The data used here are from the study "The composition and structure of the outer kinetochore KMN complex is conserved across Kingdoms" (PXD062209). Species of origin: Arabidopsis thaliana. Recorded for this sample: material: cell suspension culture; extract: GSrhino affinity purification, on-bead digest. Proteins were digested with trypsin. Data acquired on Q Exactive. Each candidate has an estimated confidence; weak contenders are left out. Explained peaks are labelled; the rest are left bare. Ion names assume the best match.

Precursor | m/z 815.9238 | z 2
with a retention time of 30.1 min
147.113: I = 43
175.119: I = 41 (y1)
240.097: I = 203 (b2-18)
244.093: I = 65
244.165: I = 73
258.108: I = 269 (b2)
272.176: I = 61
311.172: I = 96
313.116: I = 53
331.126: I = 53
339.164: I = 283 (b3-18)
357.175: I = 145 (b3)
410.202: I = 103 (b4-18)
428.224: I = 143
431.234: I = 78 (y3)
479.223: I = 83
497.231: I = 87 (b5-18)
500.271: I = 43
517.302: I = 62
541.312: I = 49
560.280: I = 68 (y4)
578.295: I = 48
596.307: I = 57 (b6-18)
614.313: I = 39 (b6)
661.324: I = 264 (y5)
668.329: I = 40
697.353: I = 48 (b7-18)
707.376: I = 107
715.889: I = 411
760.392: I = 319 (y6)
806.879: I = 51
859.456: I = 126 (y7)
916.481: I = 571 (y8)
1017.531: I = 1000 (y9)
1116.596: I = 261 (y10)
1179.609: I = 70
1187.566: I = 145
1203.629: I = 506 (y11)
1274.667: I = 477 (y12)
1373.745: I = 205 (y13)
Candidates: {"EQVASVTGVVTEQQR": 0.99}
Modifications: none; Calculated monoisotopic mass: 1629.8322 Da; Precursor mass error: +0.5 ppm; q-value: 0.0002